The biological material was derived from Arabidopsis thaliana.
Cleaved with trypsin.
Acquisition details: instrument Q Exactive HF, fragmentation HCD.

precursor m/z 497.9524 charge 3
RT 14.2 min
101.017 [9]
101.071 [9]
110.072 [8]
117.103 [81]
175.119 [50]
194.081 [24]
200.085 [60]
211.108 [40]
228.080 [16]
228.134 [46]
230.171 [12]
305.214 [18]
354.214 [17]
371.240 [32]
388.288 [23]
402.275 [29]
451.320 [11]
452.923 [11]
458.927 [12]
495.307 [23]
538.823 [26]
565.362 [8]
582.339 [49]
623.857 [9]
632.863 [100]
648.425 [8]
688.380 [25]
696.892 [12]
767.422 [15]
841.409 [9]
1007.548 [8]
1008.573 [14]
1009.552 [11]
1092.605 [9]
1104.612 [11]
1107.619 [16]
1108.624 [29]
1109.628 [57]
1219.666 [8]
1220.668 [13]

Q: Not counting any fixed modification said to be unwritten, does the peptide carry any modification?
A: Yes - a TMTpro tag on K8.

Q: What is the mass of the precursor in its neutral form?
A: 1490.835 Da = 3 × (m/z − 1.00728).

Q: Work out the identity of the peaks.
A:
| m/z | ion |
|---|---|
| 175.119 | y1 |
| 371.240 | y3 |
| 402.275 | y4++ |
| 495.307 | y6++ |
| 538.823 | y7++ |
| 582.339 | y8++ |
| 632.863 | y9++ |
| 696.892 | y10++ |
| 228.134 | b2 |
| 354.214 | y3-NH3 |
| 623.857 | y9-H2O++ |
| 688.380 | y10-NH3++ |
| 211.108 | b2-NH3 |
| 101.071 | immonium Q |
| 305.214 | intact tag |

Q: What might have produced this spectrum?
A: VQTSSGEK(+304.21)PVR
P(correct): 99%
Close rivals: -

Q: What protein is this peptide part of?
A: Malate dehydrogenase 1, cytoplasmic (MDH1, P93819), residues 201 to 211 (not unique: other genes encoding it, 3).

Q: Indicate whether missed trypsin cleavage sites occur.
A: No missed cleavages.

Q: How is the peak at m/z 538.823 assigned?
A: For m/z 538.823, the assignment is y7++: the last 7 residues (SGEKPVR), charge 2+.